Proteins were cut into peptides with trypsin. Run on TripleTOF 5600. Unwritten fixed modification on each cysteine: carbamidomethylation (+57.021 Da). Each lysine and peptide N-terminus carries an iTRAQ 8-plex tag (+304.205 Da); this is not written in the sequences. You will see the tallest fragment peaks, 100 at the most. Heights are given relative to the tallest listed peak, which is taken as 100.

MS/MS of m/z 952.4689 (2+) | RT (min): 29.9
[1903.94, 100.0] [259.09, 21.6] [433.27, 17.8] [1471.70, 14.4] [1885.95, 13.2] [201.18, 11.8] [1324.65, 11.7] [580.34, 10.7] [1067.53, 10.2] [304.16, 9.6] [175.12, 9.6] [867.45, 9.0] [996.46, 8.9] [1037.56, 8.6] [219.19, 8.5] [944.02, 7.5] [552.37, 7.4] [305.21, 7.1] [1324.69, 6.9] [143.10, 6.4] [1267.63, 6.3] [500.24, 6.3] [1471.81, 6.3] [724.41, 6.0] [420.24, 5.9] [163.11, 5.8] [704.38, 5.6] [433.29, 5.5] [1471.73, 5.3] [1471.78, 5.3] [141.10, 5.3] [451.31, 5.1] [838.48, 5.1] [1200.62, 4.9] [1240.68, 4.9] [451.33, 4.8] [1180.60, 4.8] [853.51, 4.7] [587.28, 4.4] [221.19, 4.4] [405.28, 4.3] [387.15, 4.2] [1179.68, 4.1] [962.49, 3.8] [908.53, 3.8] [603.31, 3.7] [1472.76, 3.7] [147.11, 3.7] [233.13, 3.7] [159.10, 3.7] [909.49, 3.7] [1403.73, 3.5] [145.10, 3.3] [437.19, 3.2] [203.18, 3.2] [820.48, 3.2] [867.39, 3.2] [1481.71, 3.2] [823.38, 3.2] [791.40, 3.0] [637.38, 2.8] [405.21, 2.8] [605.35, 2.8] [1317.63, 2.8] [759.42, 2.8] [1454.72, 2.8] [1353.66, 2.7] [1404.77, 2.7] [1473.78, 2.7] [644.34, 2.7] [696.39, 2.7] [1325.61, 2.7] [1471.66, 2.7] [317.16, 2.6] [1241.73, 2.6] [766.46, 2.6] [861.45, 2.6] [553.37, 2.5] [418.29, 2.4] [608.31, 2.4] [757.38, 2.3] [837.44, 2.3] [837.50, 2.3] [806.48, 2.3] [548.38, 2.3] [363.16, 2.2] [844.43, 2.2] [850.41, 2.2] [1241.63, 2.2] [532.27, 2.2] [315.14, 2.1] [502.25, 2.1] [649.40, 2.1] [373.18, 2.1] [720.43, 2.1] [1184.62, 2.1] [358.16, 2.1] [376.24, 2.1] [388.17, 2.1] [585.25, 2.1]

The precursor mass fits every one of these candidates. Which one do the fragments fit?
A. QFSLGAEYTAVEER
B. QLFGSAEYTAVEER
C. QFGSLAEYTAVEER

C (QFGSLAEYTAVEER). b and y ions matched: 13 for A, 11 for B and 15 for C.

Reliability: near certain
Peak identities:
433.27 b1
1471.70 y13
1324.65 y12
580.34 b2
304.16 y2
175.12 y1
996.46 y8
1037.56 b7
1267.63 y11
1471.78 b11
1200.62 b8
1180.60 y10
405.28 a1
908.53 b6
603.31 y5
1454.72 b11-NH3
532.27 y4
358.16 internal VEE